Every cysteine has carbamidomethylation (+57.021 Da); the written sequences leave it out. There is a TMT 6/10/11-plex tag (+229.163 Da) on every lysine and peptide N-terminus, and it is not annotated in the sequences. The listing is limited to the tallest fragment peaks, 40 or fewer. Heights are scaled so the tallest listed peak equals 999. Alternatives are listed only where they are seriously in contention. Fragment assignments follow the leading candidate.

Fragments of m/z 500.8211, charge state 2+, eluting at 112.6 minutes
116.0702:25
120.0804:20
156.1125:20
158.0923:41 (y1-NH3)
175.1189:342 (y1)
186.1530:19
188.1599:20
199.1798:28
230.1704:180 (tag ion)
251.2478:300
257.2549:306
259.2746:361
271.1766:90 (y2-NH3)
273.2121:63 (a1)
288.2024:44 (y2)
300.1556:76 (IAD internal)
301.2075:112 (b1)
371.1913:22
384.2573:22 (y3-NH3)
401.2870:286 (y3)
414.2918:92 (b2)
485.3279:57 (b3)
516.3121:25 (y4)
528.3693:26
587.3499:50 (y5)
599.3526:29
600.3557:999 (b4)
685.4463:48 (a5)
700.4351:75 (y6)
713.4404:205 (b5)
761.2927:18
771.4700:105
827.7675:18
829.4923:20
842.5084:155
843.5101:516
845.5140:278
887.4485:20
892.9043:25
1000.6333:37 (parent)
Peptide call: AIADIIR
Estimated confidence: 98%
Not ruled out: none in contention
Molecular formula: C42[13C]4H82N11[15N]O12
Monoisotopic mass: 999.6280 Da
Mass error: -0.3 ppm
Precursor neutral mass: 999.628 Da

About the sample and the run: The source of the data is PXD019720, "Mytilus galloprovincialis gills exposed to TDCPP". organism=Mytilus galloprovincialis. Sample conditions: run type: fraction series; material: gills; mixed conditions: control, solvent control (acetone) and TDCPP 10 µg/L at 7 and 28 days; extract: high pH reversed-phase peptide fraction; fraction: fraction 5. Protease: trypsin. These spectra were measured on LTQ Orbitrap Elite.